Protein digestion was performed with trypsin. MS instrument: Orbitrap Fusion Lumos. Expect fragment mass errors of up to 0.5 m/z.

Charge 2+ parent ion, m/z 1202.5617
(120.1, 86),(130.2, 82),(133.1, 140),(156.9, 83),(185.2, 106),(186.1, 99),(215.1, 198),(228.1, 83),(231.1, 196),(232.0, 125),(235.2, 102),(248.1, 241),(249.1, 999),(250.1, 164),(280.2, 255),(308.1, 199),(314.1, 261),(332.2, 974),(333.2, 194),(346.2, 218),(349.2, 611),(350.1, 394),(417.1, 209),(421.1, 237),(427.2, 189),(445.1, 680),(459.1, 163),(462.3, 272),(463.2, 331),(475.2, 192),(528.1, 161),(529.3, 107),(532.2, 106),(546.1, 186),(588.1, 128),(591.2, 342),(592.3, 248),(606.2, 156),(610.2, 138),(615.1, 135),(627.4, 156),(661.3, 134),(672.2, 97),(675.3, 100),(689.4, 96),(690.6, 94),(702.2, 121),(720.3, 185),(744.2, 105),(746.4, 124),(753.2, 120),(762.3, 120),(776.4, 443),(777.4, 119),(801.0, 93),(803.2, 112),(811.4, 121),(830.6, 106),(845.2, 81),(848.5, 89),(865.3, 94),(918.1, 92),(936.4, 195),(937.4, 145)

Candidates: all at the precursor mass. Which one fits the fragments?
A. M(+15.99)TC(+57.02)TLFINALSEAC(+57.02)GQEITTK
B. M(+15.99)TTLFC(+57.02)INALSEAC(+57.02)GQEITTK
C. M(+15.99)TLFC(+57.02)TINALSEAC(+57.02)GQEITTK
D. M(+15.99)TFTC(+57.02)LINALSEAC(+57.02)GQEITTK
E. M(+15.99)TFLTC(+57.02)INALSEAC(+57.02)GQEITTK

The answer is B. Compare the matched b and y ions: 7 for A, 10 for B, 7 for C, 7 for D and 8 for E.

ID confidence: near certain
Explained peaks: 120.1 (imm. F); 231.1 (y2-NH3 or b2-H2O); 248.1 (y2); 249.1 (b2); 332.2 (b3-H2O or y3-NH3); 349.2 (y3); 445.1 (b4-H2O); 462.3 (y4); 463.2 (b4); 591.2 (y5); 610.2 (b5); 776.4 (y7); 777.4 (y7 13C); 865.3 (b7-H2O); 936.4 (y8); 937.4 (y8 13C)